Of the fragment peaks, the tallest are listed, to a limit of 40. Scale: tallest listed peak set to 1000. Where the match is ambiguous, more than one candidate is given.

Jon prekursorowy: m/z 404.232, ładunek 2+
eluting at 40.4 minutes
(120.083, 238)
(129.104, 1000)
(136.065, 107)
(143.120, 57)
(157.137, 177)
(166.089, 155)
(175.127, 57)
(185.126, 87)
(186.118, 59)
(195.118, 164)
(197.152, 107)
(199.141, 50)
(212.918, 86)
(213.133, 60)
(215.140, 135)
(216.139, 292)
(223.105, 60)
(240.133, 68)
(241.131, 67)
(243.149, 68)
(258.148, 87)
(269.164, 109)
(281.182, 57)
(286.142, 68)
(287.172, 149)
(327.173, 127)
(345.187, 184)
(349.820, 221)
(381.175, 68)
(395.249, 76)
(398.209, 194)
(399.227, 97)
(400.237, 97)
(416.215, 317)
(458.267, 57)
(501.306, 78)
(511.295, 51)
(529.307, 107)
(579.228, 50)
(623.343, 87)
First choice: IASKELF
How sure: 0.90
Next best: -
Modifications: none; Chemical formula: C38H62N8O11; Share of listed intensity explained: 15%; Bonds covered: 3 of 6; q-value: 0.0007; Protein's organism: Corynebacterium glutamicum; Residues the ladder does not order: I1-A2, S3-E5
Peaks accounted for:
Imm-F	120.083
y(1)	166.089
b(2)	185.126
a(5)	501.306
b(5)-H2O	511.295
b(5)	529.307
y(5)	623.343

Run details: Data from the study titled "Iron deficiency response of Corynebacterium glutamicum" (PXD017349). In terms of species, the sample is from Corynebacterium glutamicum ATCC 13032. Sample conditions: strain: ATCC 13032; genotype: wild type; material: cells; medium: glucose minimal medium; time: late exponential phase; treatment: regular iron; dose: 36 µM iron. Protease: trypsin. MS/MS acquired on TripleTOF 6600.